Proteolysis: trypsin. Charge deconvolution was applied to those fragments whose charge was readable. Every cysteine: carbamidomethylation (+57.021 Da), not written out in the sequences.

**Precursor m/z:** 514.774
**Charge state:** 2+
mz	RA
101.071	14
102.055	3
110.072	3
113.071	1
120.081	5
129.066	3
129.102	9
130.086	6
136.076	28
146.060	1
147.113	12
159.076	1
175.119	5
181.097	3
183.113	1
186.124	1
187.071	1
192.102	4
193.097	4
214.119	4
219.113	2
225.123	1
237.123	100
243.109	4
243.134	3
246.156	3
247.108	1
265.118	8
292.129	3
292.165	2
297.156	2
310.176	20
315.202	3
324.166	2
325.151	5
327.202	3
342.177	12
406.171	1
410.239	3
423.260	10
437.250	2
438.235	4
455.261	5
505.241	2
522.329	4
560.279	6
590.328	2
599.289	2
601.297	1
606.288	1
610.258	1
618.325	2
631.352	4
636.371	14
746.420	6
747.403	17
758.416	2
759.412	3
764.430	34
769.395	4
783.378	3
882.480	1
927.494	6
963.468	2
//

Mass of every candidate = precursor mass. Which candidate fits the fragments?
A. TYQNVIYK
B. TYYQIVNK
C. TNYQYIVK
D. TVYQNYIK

A - TYQNVIYK.

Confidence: 99%
Assigned peaks: 101.071 immonium Q, 129.102 y1-H2O, 130.086 y1-NH3, 136.076 immonium Y, 147.113 y1, 186.124 int NV-CO, 214.119 int NV, 237.123 a2, 243.109 int QN, 247.108 b2-H2O, 265.118 b2, 292.129 int YQ, 292.165 y2-H2O, 310.176 y2, 327.202 int NVI, 342.177 int QNV, 406.171 int YQN, 423.260 y3, 455.261 int QNVI, 505.241 int YQNV, 522.329 y4, 606.288 b5, 636.371 y5, 747.403 y6-NH3, 764.430 y6, 927.494 y7